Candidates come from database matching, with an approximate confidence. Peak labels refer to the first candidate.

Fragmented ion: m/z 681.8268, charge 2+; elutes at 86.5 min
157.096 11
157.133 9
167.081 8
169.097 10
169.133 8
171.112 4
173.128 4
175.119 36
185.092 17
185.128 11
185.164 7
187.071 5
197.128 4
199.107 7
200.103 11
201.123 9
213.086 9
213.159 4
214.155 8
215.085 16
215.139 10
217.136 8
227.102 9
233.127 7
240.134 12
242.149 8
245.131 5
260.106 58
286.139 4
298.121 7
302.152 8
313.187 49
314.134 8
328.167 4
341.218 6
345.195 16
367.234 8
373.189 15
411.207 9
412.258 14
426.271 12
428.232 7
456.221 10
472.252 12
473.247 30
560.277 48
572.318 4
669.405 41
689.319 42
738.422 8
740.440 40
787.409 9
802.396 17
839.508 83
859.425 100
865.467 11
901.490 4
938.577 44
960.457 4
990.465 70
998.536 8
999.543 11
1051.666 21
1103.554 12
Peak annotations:
- y8+, 859.425
- y9+, 990.465
- b3+, 260.106
- y5+, 560.277
- y6+, 689.319
- y1+, 175.119
- y4+, 473.247
- y7+, 802.396
- a4+, 345.195
- b4+, 373.189
- y10+, 1103.554
- y4-NH3+, 456.221
- internal-ESP, 314.134
- internal-GML, 302.152
Match: AGMLMGLESPSNR
Chance of being right: 99%
Mods: none | Theoretical neutral mass: 1361.6432 Da | Mass error: -3.0 ppm | Matched intensity: 42% | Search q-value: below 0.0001 | Organism: Ruegeria pomeroyi | Measured neutral mass: 1361.639 Da
Apparently also in the isolation window: IAQLVVAPVVQAR/2 at m/z 682.42, with b2+ 185.128, b3+ 313.187, b4+ 426.271, y6+ 669.405, y7+ 740.440, y8+ 839.508, y9+ 938.577, y10+ 1051.666

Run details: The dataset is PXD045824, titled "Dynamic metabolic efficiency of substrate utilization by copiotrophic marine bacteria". Species in the dataset: Alteromonas macleodii and Ruegeria pomeroyi DSS-3. The sample: strain: DSS-3; material: cells; medium: acetate. Digestion enzyme: trypsin. Spectra from Orbitrap Fusion.